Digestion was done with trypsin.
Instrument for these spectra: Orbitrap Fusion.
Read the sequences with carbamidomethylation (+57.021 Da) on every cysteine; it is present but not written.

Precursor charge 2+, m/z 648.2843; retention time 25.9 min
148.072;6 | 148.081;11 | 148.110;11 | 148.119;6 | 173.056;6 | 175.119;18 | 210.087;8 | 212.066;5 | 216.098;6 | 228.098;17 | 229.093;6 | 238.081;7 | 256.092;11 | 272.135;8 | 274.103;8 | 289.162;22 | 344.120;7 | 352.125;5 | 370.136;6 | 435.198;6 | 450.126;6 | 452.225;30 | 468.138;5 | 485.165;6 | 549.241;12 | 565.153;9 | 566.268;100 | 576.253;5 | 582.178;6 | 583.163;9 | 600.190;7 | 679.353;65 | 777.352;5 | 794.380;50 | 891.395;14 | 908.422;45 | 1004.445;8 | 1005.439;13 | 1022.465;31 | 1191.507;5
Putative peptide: DGTNNDINYNR, probability 99%
Elemental formula: C51H78N18O22 | Matched intensity: 80% | Bond coverage: 9 of 10 | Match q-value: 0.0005
Marked peaks:
- y1, 175.119
- y2, 289.162
- y3, 452.225
- y4, 566.268
- y5, 679.353
- y6, 794.380
- y7, 908.422
- y8, 1022.465
- b2, 173.056
- b3, 274.103
- y2-17, 272.135
- y3-17, 435.198
- y4-17, 549.241
- y6-17, 777.352
- y7-17, 891.395
- y8-18, 1004.445
- y8-17, 1005.439
- b3-18, 256.092
- b4-18, 370.136
- b5-17, 485.165
- b6-17, 600.190
- int. TN, 216.098
- int. NN, 229.093
- int. NND, 344.120